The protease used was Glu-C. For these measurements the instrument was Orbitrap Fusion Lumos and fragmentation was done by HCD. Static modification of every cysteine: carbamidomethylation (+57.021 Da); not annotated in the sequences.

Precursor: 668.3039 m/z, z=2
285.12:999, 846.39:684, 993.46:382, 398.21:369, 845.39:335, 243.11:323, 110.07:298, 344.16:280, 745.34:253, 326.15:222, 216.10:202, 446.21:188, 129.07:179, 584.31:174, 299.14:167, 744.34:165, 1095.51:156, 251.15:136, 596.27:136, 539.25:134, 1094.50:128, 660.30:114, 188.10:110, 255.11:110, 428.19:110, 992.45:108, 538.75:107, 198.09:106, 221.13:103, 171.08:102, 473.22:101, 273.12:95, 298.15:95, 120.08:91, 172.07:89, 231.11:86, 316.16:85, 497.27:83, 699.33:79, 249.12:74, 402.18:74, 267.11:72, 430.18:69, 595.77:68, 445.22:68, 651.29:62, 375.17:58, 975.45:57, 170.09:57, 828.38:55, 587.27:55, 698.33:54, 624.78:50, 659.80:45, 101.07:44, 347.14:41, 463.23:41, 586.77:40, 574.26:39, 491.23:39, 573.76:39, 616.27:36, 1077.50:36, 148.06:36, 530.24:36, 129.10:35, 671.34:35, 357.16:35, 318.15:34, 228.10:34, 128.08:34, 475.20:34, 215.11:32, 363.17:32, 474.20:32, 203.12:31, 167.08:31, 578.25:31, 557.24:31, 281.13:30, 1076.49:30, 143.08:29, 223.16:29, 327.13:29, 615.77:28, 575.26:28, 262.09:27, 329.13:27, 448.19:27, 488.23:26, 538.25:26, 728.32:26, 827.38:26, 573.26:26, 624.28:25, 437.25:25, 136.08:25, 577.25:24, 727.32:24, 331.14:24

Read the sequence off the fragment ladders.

Precursor m/z 668.3039 at 2+ works out to 1334.593 Da neutral mass.

y ladder (C-terminus first), start = water + proton (19.018):
y1 148.06: +129.04 = E
y2 285.12: +137.06 = H
y3 398.21: +113.09 = L/I
y4 497.27: +99.06 = V
y5 584.31: +87.04 = S
y6 744.34: +160.03 = C(+57.02)
y7 845.39: +101.05 = T
y8 992.45: +147.06 = F
From the last y ion up to MH+: 343.15 = residues left unassigned

For the b series, read from the N-terminus and start from a proton (1.007):
b? 129.07: +128.06 = a gap, perhaps Q, or A + G
b? 243.11: +114.04 = N
b? 344.16: +101.05 = T
b? 491.23: +147.07 = F

Combined: <128.06>NTFTCSVLHE. These steps give only the mass of each gap. Any L could be I.

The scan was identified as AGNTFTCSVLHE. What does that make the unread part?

128.06 Da is AG, whose residues add up to 128.059.
Whole peptide: calculated 1334.593 Da, measured 1334.593.

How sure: 0.99
Identified fragments: 101.07 [a2], 110.07 [imm H], 120.08 [imm F], 129.07 [b2], 148.06 [y1], 172.07 [internal-GN], 188.10 [internal-NT-CO], 198.09 [internal-NT-H2O], 215.11 [a3], 216.10 [internal-NT], 221.13 [internal-TF-CO], 223.16 [internal-LH-CO], 231.11 [internal-TF-H2O], 243.11 [b3], 249.12 [internal-TF], 251.15 [internal-LH], 255.11 [internal-GNT-H2O], 262.09 [internal-TC], 267.11 [y2-H2O], 273.12 [internal-GNT], 285.12 [y2], 316.16 [a4], 326.15 [b4-H2O], 327.13 [b4-NH3], 329.13 [internal-CSV-H2O], 344.16 [b4], 347.14 [internal-CSV], 363.17 [internal-NTF], 398.21 [y3], 437.25 [internal-SVLH], 448.19 [internal-TCSV], 463.23 [a5], 473.22 [b5-H2O], 474.20 [b5-NH3], 491.23 [b5], 497.27 [y4], 538.25 [y9-H2O++], 574.26 [b6-H2O], 584.31 [y5], 744.34 [y6], 827.38 [y7-H2O], 845.39 [y7], 992.45 [y8]